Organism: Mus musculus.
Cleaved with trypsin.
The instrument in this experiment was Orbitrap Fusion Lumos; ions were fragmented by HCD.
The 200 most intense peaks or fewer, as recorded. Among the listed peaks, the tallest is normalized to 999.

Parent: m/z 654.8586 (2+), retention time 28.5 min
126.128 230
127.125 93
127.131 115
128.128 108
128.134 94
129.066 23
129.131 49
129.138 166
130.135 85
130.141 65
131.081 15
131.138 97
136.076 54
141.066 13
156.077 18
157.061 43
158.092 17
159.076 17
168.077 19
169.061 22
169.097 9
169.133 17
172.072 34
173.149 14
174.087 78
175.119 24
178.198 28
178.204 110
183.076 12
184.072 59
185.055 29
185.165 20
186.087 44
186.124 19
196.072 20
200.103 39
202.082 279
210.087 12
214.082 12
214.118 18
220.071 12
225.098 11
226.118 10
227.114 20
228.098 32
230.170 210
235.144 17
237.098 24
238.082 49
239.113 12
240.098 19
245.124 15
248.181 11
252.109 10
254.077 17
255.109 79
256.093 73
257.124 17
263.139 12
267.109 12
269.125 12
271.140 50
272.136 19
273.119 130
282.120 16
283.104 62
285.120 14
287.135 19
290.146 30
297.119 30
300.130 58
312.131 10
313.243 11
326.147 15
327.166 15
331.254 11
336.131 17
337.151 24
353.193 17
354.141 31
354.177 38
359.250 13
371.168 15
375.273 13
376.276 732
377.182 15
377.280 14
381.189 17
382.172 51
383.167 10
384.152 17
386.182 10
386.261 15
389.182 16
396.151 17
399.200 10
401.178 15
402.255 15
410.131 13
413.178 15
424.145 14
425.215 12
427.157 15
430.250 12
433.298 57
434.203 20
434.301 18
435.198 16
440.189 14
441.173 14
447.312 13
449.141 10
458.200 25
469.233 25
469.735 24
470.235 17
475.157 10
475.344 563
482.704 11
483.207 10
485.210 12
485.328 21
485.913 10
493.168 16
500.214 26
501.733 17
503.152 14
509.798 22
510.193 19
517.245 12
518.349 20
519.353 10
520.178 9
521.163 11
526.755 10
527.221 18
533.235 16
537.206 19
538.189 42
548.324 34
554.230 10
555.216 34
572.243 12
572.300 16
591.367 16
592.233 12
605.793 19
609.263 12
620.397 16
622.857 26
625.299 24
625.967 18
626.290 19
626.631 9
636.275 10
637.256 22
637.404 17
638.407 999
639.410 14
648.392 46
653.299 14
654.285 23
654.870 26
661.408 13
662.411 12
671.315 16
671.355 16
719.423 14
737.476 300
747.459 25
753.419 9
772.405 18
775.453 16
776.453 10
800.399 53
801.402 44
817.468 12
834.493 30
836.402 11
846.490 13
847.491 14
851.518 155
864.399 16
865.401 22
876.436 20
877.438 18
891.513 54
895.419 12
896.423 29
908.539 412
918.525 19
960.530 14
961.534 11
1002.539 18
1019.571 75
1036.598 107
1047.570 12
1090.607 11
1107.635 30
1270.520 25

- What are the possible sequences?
  1. NSAQGNVYVK(tmt) (confidence 0.99)

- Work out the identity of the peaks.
  - tag reporter, 126.128
- tag reporter, 127.125
- tag reporter, 127.131
- tag reporter, 128.128
- tag reporter, 128.134
- tag reporter, 129.131
- tag reporter, 129.138
- tag reporter, 130.135
- tag reporter, 130.141
- int. SA-CO, 131.081
- tag reporter, 131.138
- Imm-Y, 136.076
- int. SA-H2O, 141.066
- int. QG-CO, 158.092
- int. SA, 159.076
- int. GN, 172.072
- a2, 174.087
- b2-H2O, 184.072
- b2-NH3, 185.055
- int. QG, 186.087
- int. NV-CO, 186.124
- int. AQ, 200.103
- b2, 202.082
- int. NV, 214.118
- whole tag, 230.170
- int. VY-CO, 235.144
- a3, 245.124
- b3-H2O, 255.109
- b3-NH3, 256.093
- int. AQG, 257.124
- int. VY, 263.139
- int. SAQ-H2O, 269.125
- int. GNV, 271.140
- b3, 273.119
- int. SAQ, 287.135
- int. QGN, 300.130
- y1-NH3, 359.250
- int. AQGN, 371.168
- y1, 376.276
- int. NVY, 377.182
- y1 isotope, 377.280
- b4-H2O, 383.167
- b4-NH3, 384.152
- int. QGNV, 399.200
- b4, 401.178
- int. GNVY, 434.203
- b5-H2O, 440.189
- b5-NH3, 441.173
- b5, 458.200
- y2, 475.344
- b6-H2O, 554.230
- b6-NH3, 555.216
- b6, 572.243
- y3-H2O, 620.397
- y3, 638.407
- y3 isotope, 639.410
- b7, 671.315
- y4, 737.476
- y5-NH3, 834.493
- y5, 851.518
- y6-NH3, 891.513
- y6, 908.539
- y7-NH3, 1019.571
- y7, 1036.598
- y8-NH3, 1090.607
- y8, 1107.635

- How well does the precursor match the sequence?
  The deviation from the calculated m/z of 654.8591 is -0.8 ppm.